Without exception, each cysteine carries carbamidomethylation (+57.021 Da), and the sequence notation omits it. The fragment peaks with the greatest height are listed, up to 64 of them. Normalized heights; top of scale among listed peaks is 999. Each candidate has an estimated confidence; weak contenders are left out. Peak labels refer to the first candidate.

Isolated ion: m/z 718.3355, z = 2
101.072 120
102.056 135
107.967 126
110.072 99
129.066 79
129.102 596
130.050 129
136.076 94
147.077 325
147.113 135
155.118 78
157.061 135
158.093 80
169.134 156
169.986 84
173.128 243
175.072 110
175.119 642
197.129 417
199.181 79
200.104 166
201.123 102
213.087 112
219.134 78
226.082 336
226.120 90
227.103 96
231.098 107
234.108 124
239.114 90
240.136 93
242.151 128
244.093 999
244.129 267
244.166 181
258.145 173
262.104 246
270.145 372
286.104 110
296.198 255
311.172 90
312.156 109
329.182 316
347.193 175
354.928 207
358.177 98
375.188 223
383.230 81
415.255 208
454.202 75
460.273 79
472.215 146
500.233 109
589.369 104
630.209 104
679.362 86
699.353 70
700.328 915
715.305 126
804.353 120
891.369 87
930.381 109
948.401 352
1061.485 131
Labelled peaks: 101.072 -> Imm-Q; 110.072 -> Imm-H; 129.066 -> y1-H2O; 130.050 -> y1-NH3; 147.077 -> y1; 157.061 -> b2-H2O; 175.072 -> b2; 234.108 -> y2; 240.136 -> int IGS-H2O; 244.093 -> b3-H2O; 258.145 -> int IGS; 262.104 -> b3; 347.193 -> a4; 375.188 -> b4; 454.202 -> y4-H2O; 472.215 -> y4; 804.353 -> y8; 891.369 -> y9; 930.381 -> y10-H2O; 948.401 -> y10; 1061.485 -> y11
Assignment: SSSIIGSSSASHTSQ
ID confidence: 99%
Theoretical neutral mass: 1434.6587 Da | Share of listed intensity explained: 33% | Bond coverage: 9 of 14 | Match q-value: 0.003 | From protein: RecQ-like DNA helicase BLM (BLM, P54132) | Residues: 1373-1387 | Observed mass: 1434.656 Da | Termini: one end was not made by the enzyme | Residues whose order the peaks leave open: S8-S11, H12-T13

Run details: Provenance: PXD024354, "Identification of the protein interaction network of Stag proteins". The sample material stems from Homo sapiens. Peptides were generated by digestion with trypsin. Which instrument? Q Exactive. Processing: isotope clusters collapsed and converted to charge 1; other peaks left as measured.